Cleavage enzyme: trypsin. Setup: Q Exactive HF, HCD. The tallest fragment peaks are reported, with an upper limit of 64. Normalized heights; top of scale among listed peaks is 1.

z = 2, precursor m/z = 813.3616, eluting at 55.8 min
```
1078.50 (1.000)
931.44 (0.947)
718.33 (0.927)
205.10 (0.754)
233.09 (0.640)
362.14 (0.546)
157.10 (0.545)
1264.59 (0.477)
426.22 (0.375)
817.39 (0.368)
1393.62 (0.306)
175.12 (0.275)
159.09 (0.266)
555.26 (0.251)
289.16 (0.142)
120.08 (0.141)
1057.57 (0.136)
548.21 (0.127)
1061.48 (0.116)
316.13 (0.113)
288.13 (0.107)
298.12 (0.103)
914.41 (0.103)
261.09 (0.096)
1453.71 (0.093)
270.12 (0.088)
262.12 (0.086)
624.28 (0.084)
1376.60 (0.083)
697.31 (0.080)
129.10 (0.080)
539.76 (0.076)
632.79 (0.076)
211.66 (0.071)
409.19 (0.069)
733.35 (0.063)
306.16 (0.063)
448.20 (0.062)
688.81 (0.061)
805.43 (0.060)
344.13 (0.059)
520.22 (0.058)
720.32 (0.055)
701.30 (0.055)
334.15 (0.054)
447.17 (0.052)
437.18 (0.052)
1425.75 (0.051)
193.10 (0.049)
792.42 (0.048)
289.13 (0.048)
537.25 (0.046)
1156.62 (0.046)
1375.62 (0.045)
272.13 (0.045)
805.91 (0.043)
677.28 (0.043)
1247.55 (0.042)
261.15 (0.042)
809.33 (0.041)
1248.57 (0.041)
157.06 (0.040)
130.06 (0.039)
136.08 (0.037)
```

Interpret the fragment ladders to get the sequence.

The neutral mass is 1624.709 Da for the 2+ precursor at m/z 813.3616.

y series | from C-terminus | start H2O + H+ (19.018):
y1 175.12: +156.10 = R
y2 289.16: +114.04 = N
y3 426.22: +137.06 = H
y4 555.26: +129.04 = E
y5 718.33: +163.07 = Y
y6 817.39: +99.06 = V
y7 931.44: +114.05 = N
y8 1078.50: +147.06 = F
y9 1264.59: +186.09 = W
y10 1393.62: +129.03 = E
Remaining mass between the last y ion and MH+: 232.10 = a gap consistent with M + T

The b ions, taken from the N-terminus, build up from a proton (1.007):
b2 233.09: +232.08 = a gap consistent with M + T
b3 362.14: +129.05 = E
b4 548.21: +186.07 = W
b6 809.33: +261.12 = a gap consistent with F + N

The steps fix <232.08>EWFNVYEHNR, where a mass stands for residues that they leave open.

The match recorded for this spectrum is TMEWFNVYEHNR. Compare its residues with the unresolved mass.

TM weighs 232.088, for the gap of 232.08.
Calculated mass 1624.709 Da; observed 1624.709 Da.

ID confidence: secure, 99%
Fragment ions: 175.12 (y1) | 289.16 (y2) | 426.22 (y3) | 555.26 (y4) | 718.33 (y5) | 817.39 (y6) | 931.44 (y7) | 1078.50 (y8) | 539.76 (y8²⁺) | 1264.59 (y9) | 632.79 (y9²⁺) | 1393.62 (y10) | 697.31 (y10²⁺) | 233.09 (b2) | 362.14 (b3) | 548.21 (b4) | 809.33 (b6) | 272.13 (y2-NH3) | 409.19 (y3-NH3) | 537.25 (y4-H2O) | 701.30 (y5-NH3) | 914.41 (y7-NH3) | 1061.48 (y8-NH3) | 1247.55 (y9-NH3) | 624.28 (y9-NH3²⁺) | 1375.62 (y10-H2O) | 1376.60 (y10-NH3) | 688.81 (y10-NH3²⁺) | 344.13 (b3-H2O) | 205.10 (a2) | 520.22 (a4) | 261.09 (int. ME) | 262.12 (int. FN) | 288.13 (int. EW-CO) | 298.12 (int. EW-H2O) | 316.13 (int. EW) | 447.17 (int. MEW) | 448.20 (int. WFN) | 120.08 (F immonium) | 136.08 (Y immonium) | 159.09 (W immonium)